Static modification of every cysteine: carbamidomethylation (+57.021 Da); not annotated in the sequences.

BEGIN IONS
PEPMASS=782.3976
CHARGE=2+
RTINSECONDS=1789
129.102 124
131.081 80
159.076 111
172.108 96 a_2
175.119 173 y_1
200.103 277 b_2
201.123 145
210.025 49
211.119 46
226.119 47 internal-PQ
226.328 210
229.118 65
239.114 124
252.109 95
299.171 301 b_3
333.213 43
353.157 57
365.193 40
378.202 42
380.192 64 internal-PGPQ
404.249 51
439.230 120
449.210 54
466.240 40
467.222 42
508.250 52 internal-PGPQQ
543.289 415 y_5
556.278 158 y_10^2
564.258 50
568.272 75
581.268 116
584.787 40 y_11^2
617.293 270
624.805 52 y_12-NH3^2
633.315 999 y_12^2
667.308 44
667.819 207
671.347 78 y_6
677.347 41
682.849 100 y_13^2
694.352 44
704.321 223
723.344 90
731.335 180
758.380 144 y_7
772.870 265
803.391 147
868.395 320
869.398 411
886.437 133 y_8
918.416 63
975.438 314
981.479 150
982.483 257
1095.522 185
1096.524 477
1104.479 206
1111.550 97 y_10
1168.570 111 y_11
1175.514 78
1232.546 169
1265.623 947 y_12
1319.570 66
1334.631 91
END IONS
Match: QAVPGPQQSQPPSSR (confidence 0.99)
Modifications: none | Formula: C65H106N22O23 | Explained intensity: 41% | Cleavages seen: 9 of 14 | Protein: Protein bassoon (Bsn, O88778) | Residues: 3746-3760 | Neutral mass: 1562.781 Da
Looks chimeric with: EVTHNIHYETYR, charge 2, m/z 781.37; its peaks: b_2 = 229.118; y_3 = 439.230; b_4 = 467.222; y_4 = 568.272; b_5 = 581.268; b_6 = 694.352; y_5 = 731.335; y_6 = 868.395; y_7 = 981.479; y_8 = 1095.522

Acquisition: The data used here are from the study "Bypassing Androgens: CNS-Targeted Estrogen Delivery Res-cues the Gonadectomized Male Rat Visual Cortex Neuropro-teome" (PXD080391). The origin of the sample is Rattus norvegicus. Sample details: strain: Brown Norway; material: visual cortex. Proteins were subjected to digestion with trypsin. The measurements were made on Orbitrap Exploris 480.